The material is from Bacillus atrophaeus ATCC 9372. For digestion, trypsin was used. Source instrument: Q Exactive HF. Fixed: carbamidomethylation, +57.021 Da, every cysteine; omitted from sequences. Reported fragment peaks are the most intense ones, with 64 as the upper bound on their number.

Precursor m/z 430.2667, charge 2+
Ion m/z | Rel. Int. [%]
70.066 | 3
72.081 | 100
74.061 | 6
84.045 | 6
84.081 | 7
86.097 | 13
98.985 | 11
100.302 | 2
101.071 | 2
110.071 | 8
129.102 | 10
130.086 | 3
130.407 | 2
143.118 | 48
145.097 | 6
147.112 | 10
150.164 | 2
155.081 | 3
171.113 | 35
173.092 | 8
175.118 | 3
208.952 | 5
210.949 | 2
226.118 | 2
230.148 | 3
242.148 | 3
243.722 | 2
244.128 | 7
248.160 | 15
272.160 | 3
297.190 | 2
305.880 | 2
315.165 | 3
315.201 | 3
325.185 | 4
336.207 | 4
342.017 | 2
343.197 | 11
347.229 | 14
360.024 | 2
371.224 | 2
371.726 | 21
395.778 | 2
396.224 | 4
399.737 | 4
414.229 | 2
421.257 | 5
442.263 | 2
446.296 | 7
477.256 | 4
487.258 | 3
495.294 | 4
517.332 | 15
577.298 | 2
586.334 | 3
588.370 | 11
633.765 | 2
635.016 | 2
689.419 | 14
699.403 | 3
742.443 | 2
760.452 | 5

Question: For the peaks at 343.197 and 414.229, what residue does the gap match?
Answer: Peak-to-peak difference 71.032; matches alanine (A), residue mass 71.037.

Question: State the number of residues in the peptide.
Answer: 9 amino acid residues.

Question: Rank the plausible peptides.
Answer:
1. VATAAVVTK: 99%

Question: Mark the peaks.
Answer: immonium V 72.081, immonium T 74.061, immonium K-NH3 84.081, y1-H2O 129.102, y1-NH3 130.086, a2 143.118, internal AT-CO 145.097, y1 147.112, internal AT-H2O 155.081, b2 171.113, internal AT 173.092, internal ATA-H2O 226.118, y2-H2O 230.148, internal AAV 242.148, internal ATA 244.128, y2 248.160, b3 272.160, internal ATAA 315.165, a4 315.201, b4-H2O 325.185, y7-H2O²⁺ 336.207, b4 343.197, y3 347.229, y8-H2O²⁺ 371.726, b5-H2O 396.224, b5 414.229, precursor-H2O²⁺ 421.257, y4 446.296, b6-H2O 495.294, y5 517.332, y6 588.370, y7 689.419, y8-H2O 742.443, y8 760.452

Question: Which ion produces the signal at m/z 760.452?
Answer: The signal at m/z 760.452 is annotated y8: the last 8 residues (ATAAVVTK), charge 1+.

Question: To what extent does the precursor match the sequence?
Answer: Since the calculated m/z is 430.2660, the error works out to +1.6 ppm.